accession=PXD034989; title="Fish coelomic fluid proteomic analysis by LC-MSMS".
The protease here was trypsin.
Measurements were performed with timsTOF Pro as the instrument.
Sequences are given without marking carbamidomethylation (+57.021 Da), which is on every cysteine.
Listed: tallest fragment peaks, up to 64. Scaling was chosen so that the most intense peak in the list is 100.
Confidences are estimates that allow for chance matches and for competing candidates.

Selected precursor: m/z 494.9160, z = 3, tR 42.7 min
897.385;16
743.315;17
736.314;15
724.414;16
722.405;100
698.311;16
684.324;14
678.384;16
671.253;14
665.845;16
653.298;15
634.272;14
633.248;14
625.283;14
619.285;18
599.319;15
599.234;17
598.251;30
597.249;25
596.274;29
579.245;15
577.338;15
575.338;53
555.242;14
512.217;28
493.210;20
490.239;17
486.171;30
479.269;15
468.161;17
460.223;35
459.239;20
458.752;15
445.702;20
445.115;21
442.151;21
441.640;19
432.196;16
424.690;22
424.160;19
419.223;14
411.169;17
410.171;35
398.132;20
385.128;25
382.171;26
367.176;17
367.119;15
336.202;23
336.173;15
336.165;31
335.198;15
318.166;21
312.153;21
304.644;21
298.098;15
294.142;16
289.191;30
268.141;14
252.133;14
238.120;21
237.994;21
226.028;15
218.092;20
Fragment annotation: 575.34 is y5, 722.41 is y6, 512.22 is b8 2+, 619.29 is b10 2+, 336.17 is b3-NH3, 597.25 is b5-NH3, 743.32 is b6-H2O, 445.70 is b7-H2O 2+, 367.12 is internal SHC-H2O, 385.13 is internal SHC, 410.17 is internal FFD
Top candidate: KSHCTFFDLTVK
Est. probability: 90%
Matched intensity: 27%
Bond coverage: 4 of 11
Order not fixed by the main ion series: K1-F6, L9-T10, V11-K12